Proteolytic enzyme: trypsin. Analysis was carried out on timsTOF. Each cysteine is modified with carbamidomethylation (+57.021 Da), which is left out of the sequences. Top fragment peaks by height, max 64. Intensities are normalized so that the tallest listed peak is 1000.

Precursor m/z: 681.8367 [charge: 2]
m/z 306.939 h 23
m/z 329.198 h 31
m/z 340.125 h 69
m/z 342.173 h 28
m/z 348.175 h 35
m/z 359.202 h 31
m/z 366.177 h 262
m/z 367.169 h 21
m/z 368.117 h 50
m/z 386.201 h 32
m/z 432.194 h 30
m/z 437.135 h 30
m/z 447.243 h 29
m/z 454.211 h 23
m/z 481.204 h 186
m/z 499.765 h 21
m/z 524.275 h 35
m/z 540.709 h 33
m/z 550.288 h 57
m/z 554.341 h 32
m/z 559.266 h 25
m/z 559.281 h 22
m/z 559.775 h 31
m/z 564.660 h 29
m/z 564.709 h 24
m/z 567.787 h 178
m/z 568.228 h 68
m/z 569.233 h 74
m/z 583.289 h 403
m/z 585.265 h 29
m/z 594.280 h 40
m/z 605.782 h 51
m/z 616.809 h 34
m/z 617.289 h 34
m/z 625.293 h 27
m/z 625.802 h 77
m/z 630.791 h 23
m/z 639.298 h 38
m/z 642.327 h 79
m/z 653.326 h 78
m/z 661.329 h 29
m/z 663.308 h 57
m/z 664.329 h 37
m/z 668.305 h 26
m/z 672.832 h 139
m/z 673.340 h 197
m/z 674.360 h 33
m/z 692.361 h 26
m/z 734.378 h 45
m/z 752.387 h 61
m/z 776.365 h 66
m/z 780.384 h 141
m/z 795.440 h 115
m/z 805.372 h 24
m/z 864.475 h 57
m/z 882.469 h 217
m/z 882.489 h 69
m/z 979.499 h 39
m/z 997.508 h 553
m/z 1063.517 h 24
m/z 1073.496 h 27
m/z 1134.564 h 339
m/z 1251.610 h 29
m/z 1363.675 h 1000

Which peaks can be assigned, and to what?
ion	m/z
internal HDS	340.125
y3-NH3	342.173
y3	359.202
b3	366.177
internal DHD	368.117
b4	481.204
y10-NH3²⁺	559.266
y10²⁺	567.787
b5	568.228
y5	583.289
y11²⁺	625.293
b6-H2O	663.308
prec-H2O²⁺	672.832
prec-NH3²⁺	673.340
a7	752.387
b7	780.384
y7	795.440
y8-H2O	864.475
y8	882.489
y9-H2O	979.499
y9	997.508
b10-H2O	1073.496
y10	1134.564

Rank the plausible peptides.
LDHDSLVHSSPR (firm)